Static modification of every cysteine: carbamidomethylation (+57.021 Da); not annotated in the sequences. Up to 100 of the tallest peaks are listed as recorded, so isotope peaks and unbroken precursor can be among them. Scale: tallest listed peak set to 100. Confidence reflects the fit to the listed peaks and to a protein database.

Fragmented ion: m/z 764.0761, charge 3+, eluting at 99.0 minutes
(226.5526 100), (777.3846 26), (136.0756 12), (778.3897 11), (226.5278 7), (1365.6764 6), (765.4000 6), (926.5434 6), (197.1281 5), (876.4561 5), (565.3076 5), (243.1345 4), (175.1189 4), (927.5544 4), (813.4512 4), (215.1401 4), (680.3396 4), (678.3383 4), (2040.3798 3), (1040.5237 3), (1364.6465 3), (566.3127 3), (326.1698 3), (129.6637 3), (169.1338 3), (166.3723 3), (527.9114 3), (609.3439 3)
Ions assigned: {"175.12": "y1 +R", "565.31": "y4 +QYV", "680.34": "y5 +D", "777.38": "y6 +P", "876.46": "y7 +V", "243.13": "b2 +EI", "813.45": "b8", "926.54": "b9 +I", "215.14": "a2", "326.17": "PVE internal", "136.08": "Imm-Y", "566.31": "y4 iso1", "778.39": "y6 iso1", "927.55": "b9 iso1"}
Likeliest peptide: EIVGLGPFIPVEYVPDQYVR (fairly high, 90%)
Mods: none; Chemical formula: C109H164N24O30; Theoretical neutral mass: 2289.2045 Da; Error: +0.9 ppm; Matched intensity: 39%; Bond coverage: 8 of 19; Measured neutral mass: 2289.206 Da

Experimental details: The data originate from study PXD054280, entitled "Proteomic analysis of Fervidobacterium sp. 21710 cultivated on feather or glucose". The sample was digested using trypsin. Mass spectrometer used: Orbitrap Exploris 480.